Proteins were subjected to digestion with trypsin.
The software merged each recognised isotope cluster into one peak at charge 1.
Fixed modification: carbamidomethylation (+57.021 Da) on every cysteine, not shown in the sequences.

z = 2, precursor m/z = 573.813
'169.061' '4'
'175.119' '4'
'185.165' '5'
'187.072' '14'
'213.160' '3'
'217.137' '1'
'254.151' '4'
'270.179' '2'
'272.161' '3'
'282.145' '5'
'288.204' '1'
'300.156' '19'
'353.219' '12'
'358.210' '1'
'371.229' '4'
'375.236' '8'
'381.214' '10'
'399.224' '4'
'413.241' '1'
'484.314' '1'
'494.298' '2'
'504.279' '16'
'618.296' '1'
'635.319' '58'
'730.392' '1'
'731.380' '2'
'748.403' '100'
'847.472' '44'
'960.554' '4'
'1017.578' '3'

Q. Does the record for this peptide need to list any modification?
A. No.

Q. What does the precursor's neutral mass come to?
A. 1145.611 Da; that is (m/z − 1.00728) times 2.

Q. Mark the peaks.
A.
ion	m/z
y1 +R	175.119
y2 +L	288.204
y3 +S	375.236
y4 +E	504.279
y5 +M	635.319
y6 +L	748.403
y7 +V	847.472
y8 +L	960.554
y9 +G	1017.578
b2 +EG	187.072
b3 +L	300.156
b4 +V	399.224
y3-NH3	358.210
y5-NH3	618.296
y6-H2O	730.392
y6-NH3	731.380
b2-H2O	169.061
b3-H2O	282.145
b4-H2O	381.214
b5-H2O	494.298
a3	272.161
a4	371.229
LV-CO internal	185.165
LV internal	213.160
GLV internal	270.179

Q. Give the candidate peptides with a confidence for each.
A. EGLVLMESLR (confidence 99%)

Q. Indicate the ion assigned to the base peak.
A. Peak m/z 748.403 -> y6: the last 6 residues (LMESLR), charge 1+.

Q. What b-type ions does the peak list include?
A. b2, b3 and b4.

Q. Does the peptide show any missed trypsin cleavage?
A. No missed sites.